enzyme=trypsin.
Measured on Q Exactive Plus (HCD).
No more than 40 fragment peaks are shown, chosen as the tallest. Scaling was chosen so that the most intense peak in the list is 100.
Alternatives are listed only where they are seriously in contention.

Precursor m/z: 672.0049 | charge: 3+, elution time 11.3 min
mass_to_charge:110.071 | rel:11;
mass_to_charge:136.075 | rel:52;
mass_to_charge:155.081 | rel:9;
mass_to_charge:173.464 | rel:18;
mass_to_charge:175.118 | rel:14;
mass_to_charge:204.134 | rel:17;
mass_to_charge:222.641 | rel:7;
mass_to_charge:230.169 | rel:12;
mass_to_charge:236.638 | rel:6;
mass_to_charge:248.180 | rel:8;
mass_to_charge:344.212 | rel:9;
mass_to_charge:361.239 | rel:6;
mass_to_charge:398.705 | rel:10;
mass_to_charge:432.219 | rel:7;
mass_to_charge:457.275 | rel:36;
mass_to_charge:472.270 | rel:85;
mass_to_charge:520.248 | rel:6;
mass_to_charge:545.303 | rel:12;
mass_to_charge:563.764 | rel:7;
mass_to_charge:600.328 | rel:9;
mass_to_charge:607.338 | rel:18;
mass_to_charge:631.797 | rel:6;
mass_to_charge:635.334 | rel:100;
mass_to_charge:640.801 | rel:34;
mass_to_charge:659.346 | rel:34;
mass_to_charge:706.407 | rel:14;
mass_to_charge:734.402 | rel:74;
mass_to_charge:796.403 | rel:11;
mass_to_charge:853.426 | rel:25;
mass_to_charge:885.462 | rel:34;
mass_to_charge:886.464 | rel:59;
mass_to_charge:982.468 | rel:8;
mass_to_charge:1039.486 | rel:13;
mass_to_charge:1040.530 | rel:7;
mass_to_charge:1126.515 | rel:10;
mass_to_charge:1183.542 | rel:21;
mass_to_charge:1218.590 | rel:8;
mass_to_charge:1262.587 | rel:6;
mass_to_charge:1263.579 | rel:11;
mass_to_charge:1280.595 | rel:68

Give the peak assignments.
y1 +R: 175.118
y3 +QE: 432.219
y4 +L: 545.303
y5 +N: 659.346
y6 +H: 796.403
y6^2+: 398.705
y7 +G: 853.426
y8 +E: 982.468
y9 +G: 1039.486
y9^2+: 520.248
y10 +S: 1126.515
y10^2+: 563.764
y11 +G: 1183.542
y12 +P: 1280.595
y12^2+: 640.801
b1 +(tmt)-N: 344.212
b2 +Q: 472.270
b3 +Y: 635.334
b4 +V: 734.402
b10: 1218.590
y12-H2O: 1262.587
y12-NH3: 1263.579
y12-H2O^2+: 631.797
a3: 607.338
a4: 706.407
int(PG): 155.081
imm H: 110.071
imm Y: 136.075
tag ion: 230.169

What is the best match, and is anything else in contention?
(tmt)-NQYVPGSGEGHNLQER, 99%

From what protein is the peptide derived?
Putative proteasome protein (CTHT_0010260, G0S0J7, Chaetomium thermophilum), residues 198 to 213.

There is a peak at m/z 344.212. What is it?
You are looking at b1 at m/z 344.212, which corresponds to the first residue (N), charge 1+.

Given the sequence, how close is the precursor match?
Against the calculated m/z of 672.0028, the error is +3.1 ppm.

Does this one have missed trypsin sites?
The peptide contains none.